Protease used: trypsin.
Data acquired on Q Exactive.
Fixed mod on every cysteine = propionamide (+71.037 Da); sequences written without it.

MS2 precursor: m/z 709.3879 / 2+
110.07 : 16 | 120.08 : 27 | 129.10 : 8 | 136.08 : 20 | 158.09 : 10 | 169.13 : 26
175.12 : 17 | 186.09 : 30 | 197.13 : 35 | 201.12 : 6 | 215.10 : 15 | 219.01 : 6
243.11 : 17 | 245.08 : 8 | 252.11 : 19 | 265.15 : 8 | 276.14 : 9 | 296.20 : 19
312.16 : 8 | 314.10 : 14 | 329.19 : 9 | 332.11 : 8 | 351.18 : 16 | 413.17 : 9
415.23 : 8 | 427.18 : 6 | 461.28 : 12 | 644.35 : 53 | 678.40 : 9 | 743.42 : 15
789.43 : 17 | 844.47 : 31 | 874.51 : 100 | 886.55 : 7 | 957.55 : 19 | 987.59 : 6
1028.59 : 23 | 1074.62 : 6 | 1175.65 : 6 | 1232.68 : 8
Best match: VDESLPVFAVVSR, probability 0.98
Modified residues: none
Calculated mass: 1416.7613 Da
Explained intensity: 33%
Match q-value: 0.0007
Neutral mass: 1416.761 Da
Stretches of unproven order: V1-D2, P6-V7, F8-S12
Fragment matches: 120.08 imm F | 158.09 y1-NH3 | 175.12 y1 | 215.10 b2 | 314.10 int(DES-H2O) | 332.11 int(DES) | 413.17 b4-H2O | 415.23 int(PVFA) | 678.40 y6 | 874.51 y8 | 987.59 y9 | 1074.62 y10
Probably mixed in: NAGFALTVPFAPGR, 2+, precursor 709.38. Ions: 186.09 b2 | 243.11 b3 | 329.19 y3 | 644.35 y6 | 743.42 y7 | 844.47 y8 | 957.55 y9 | 1028.59 y10 | 1232.68 y12